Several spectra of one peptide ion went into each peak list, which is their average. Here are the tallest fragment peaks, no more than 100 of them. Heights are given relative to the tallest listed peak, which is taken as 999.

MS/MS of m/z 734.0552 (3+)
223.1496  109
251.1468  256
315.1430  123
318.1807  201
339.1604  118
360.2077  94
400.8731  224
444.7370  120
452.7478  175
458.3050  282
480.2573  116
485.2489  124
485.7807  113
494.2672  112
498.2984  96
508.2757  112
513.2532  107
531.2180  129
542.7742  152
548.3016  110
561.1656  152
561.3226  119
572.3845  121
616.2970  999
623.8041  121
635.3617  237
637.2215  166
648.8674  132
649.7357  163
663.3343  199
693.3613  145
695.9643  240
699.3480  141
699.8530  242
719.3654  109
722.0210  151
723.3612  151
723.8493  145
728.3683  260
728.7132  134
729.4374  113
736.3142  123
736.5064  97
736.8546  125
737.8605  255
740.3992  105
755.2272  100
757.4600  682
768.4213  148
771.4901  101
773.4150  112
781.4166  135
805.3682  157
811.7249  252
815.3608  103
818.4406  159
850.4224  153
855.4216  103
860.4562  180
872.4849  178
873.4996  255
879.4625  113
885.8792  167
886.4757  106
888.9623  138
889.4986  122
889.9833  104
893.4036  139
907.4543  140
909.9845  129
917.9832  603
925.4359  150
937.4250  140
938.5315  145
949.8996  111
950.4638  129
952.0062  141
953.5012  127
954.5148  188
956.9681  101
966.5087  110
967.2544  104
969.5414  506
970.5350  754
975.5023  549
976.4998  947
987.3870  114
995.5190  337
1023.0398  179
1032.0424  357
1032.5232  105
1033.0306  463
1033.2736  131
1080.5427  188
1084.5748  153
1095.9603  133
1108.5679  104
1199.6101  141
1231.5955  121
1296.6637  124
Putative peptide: HIDLRPATPDDPDWLVALR
Match probability: 99%
Other possibilities: none in contention
Molecular formula: C99H154N28O29 | Monoisotopic mass: 2199.1437 Da | Matched intensity: 37% | Order not shown by the fragments: L4-R5, P6-A7, V16-A17, L18-R19
Explained peaks:
458.3050 → y4
757.4600 → y6
872.4849 → y7
969.5414 → y8
1084.5748 → y9
542.7742 → y9++
1199.6101 → y10
1296.6637 → y11
699.3480 → y12++
917.9832 → y16++
975.5023 → y17++
1032.0424 → y18++
251.1468 → b2
635.3617 → b5
318.1807 → b5++
452.7478 → b8++
1231.5955 → b11
616.2970 → b11++
815.3608 → b14++
956.9681 → b17++
966.5087 → y17-H2O++
1023.0398 → y18-H2O++
886.4757 → b8-H2O
223.1496 → a2
728.3683 → p-NH3+++
498.2984 → internal IDLR
728.7132 → p-NH3+++ M+1

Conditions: The biological source of the sample is Zea mays. Tandem mass spectra were obtained by CID.